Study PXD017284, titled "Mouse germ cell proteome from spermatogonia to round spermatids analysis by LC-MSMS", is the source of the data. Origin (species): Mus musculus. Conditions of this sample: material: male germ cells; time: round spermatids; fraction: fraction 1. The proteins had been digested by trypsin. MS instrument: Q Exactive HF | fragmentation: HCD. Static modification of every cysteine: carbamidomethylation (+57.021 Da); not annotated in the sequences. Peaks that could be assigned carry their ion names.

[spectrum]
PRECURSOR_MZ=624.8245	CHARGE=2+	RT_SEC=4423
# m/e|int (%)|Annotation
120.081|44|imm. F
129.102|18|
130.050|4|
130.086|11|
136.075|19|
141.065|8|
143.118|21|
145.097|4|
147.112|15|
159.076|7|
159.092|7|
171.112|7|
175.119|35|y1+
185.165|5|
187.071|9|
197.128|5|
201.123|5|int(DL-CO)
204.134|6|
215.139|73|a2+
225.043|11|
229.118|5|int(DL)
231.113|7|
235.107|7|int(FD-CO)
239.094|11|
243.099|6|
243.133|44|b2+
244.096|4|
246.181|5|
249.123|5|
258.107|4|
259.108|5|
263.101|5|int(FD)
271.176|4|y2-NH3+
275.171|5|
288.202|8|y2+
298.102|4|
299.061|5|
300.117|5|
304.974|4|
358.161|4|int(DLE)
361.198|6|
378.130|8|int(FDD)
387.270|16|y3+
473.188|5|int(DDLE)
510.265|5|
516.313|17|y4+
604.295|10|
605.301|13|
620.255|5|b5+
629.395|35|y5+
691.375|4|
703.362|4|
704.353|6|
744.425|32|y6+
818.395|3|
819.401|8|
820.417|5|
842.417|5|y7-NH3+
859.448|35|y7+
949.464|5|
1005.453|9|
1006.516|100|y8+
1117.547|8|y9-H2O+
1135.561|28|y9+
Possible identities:
1) IEFDDLEVIR, probability 0.99
PTMs: none | Molecular formula: C56H89N13O19 | Monoisotopic mass: 1247.6398 Da | Mass error: -4.3 ppm | Share of listed intensity explained: 63% | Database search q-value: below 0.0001 | Protein match: Cytoplasmic dynein 2 heavy chain 1 (Dync2h1, Q45VK7) | Location: 1088-1097 | Species: Mus musculus | Measured neutral mass: 1247.634 Da | Residues the ladder does not order: none